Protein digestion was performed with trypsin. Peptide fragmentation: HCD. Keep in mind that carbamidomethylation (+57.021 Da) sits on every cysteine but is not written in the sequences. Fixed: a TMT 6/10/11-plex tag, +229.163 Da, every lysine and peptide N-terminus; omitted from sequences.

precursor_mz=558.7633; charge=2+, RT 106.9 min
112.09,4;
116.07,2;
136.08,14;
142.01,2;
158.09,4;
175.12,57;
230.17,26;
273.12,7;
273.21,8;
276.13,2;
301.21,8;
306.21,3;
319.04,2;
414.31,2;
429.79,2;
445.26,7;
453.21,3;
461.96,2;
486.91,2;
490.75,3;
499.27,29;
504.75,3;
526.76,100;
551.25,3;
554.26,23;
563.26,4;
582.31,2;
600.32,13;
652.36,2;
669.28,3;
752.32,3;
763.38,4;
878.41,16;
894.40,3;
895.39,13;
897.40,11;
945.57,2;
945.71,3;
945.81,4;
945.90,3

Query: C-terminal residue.
Residue: arginine (R).

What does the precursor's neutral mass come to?
1115.512 Da. Working: subtract the proton mass 1.00728 from the m/z, then multiply by 2.

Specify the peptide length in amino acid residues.
It has 7 residues.

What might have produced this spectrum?
AM[Oxidation]DTYDR
Est. probability: 98%

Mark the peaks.
y(1)+	175.12
y(3)+	453.21
y(4)+	554.26
y(5)+	669.28
b(1)+	301.21
b(3)+	563.26
y(1)-NH3+	158.09
y(2)-NH3+	273.12
y(6)-CH4SO+	752.32
b(3)-CH4SO+	499.27
b(4)-CH4SO+	600.32
b(5)-CH4SO+	763.38
b(6)-CH4SO+	878.41
a(1)+	273.21
precursor-CH4SO++	526.76
immonium R-NH3	112.09
immonium Y	136.08
whole tag	230.17

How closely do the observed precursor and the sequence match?
The error is 0.0 ppm, given a calculated m/z of 558.7633.

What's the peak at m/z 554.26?
The signal at m/z 554.26 corresponds to y(4)+, namely the last 4 residues (TYDR), charge 1+.

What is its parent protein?
Uncharacterized protein (CHLRE_12g555950v5, A0A2K3D5V4), residues 3426 to 3432.